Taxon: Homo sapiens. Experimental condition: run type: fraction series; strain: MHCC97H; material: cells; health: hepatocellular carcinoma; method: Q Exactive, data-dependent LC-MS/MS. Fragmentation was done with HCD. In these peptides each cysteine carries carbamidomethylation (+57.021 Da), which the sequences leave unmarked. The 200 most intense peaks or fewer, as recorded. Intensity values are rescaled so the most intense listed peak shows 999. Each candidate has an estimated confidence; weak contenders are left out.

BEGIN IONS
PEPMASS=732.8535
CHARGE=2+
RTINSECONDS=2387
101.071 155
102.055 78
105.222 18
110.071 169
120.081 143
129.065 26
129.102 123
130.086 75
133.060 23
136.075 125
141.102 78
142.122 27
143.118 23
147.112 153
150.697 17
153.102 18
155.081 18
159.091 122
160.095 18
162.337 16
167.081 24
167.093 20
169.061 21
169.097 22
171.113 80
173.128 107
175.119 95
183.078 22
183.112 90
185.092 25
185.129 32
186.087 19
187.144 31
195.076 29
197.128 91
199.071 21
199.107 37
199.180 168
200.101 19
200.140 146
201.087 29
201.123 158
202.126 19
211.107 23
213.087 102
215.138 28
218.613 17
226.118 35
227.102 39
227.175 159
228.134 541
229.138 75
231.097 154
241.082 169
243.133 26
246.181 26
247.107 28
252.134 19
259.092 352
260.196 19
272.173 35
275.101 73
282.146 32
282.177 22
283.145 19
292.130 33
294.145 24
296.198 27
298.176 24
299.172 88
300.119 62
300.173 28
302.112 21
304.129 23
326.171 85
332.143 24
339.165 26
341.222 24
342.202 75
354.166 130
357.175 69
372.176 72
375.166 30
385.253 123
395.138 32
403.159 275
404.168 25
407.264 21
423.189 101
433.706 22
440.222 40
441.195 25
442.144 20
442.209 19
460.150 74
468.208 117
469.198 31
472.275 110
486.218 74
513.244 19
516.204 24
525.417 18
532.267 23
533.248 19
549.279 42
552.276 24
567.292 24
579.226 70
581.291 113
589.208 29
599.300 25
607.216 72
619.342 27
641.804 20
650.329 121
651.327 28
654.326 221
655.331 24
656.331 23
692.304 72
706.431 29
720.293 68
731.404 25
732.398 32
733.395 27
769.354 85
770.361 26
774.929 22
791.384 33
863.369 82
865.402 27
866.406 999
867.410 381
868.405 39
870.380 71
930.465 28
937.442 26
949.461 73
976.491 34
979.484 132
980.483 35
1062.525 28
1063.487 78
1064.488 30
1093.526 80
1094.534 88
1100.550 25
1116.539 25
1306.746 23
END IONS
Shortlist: {"EELNLPDSCFLK": "99%"}
Calculated mass: 1463.6966 Da
Intensity explained: 42%
Cleavages seen: 10 of 11
Observed mass: 1463.692 Da
Peak assignments: y1 +K at 147.112, y2 +L at 260.196, y3 +F at 407.264, y4 +C at 567.292, y5 +S at 654.326, y6 +D at 769.354, y7 +P at 866.406, y7++ at 433.706, y8 +L at 979.484, y9 +N at 1093.526, b2 +EE at 259.092, b3 +L at 372.176, b4 +N at 486.218, b5 +L at 599.300, y1-H2O at 129.102, y1-NH3 at 130.086, y4-H2O at 549.279, b2-H2O at 241.082, b3-H2O at 354.166, b4-H2O at 468.208, b5-H2O at 581.291, a1 at 102.055, a2 at 231.097, internal PDS at 300.119, internal LPD at 326.171, internal ELN-H2O at 339.165, internal ELN at 357.175, internal SCF at 395.138, internal PDSC at 460.150, internal PDSCF at 607.216, Imm-F at 120.081, y5 isotope at 655.331, y6 isotope at 770.361, y7 isotope at 867.410, y8 isotope at 980.483, y9 isotope at 1094.534